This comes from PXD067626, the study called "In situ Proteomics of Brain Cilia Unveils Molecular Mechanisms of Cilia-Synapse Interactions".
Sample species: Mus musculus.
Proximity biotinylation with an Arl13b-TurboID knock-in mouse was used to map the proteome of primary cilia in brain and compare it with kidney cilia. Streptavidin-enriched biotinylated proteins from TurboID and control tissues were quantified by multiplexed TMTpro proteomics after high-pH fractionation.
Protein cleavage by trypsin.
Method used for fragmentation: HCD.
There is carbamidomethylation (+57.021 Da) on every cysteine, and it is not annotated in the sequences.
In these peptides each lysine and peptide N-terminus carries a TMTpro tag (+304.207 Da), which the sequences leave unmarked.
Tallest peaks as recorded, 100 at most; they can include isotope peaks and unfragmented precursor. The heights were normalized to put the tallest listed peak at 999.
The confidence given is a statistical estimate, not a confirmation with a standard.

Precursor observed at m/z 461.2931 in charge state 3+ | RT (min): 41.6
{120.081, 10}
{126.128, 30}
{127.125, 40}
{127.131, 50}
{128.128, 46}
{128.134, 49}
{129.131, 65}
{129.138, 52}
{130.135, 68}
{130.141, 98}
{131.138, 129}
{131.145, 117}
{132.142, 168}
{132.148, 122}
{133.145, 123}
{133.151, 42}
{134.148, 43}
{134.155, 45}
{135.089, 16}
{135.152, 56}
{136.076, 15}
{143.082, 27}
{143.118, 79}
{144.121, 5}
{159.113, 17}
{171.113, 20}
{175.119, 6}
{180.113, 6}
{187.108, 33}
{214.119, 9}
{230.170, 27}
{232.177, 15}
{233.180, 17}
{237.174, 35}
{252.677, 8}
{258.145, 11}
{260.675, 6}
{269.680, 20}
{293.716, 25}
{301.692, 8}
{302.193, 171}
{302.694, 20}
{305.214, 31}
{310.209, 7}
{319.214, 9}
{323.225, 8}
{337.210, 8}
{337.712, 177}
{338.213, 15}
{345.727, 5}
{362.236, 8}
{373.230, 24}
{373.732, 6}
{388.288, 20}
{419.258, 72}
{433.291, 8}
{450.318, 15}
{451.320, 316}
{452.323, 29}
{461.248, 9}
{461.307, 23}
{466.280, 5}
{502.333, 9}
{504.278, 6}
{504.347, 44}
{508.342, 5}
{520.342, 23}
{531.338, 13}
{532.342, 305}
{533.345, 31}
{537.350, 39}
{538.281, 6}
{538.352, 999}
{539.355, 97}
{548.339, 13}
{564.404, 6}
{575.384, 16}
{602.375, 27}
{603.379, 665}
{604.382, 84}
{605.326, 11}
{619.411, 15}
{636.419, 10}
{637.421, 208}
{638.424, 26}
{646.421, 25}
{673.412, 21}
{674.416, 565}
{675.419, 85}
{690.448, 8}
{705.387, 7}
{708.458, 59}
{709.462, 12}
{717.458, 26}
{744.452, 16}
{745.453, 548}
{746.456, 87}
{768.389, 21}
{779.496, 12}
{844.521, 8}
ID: GGIAAAVSK - high
Elemental formula: C49[13C]14H110N12[15N]4O17; Calculated mass: 1380.8586 Da; Mass error: -0.8 ppm; Share of listed intensity explained: 87%; From protein: ADP/ATP translocase 1 (Slc25a4, P48962); Residues: 15-23; Organism: Mus musculus; Observed mass: 1380.857 Da; Termini: one end was not made by the enzyme; Residues whose order the peaks leave open: none
Peak annotations: 126.128 = tag reporter | 127.125 = tag reporter | 127.131 = tag reporter | 128.128 = tag reporter | 128.134 = tag reporter | 129.131 = tag reporter | 129.138 = tag reporter | 130.135 = tag reporter | 130.141 = tag reporter | 131.138 = tag reporter | 131.145 = tag reporter | 132.142 = tag reporter | 132.148 = tag reporter | 133.145 = tag reporter | 133.151 = tag reporter | 134.148 = tag reporter | 134.155 = tag reporter | 135.152 = tag reporter | 143.082 = int. AA | 143.118 = int. GI-CO | 144.121 = int. GI-CO iso1 | 159.113 = int. VS-CO | 171.113 = int. GI | 187.108 = int. VS | 214.119 = int. AAA | 258.145 = int. AVS | 260.675 = y2-H2O++ | 269.680 = y2++ | 305.214 = cleaved tag | 310.209 = y3-H2O++ | 319.214 = y3++ | 345.727 = y4-H2O++ | 362.236 = b1 | 419.258 = b2 | 451.320 = y1 | 452.323 = y1 iso1 | 504.347 = a3 | 520.342 = y2-H2O | 532.342 = b3 | 533.345 = b3 iso1 | 538.352 = y2 | 539.355 = y2 iso1 | 575.384 = a4 | 603.379 = b4 | 604.382 = b4 iso1 | 619.411 = y3-H2O | 637.421 = y3 | 638.424 = y3 iso1 | 646.421 = a5 | 674.416 = b5 | 675.419 = b5 iso1 | 690.448 = y4-H2O | 708.458 = y4 | 709.462 = y4 iso1 | 717.458 = a6 | 745.453 = b6 | 746.456 = b6 iso1 | 779.496 = y5 | 844.521 = b7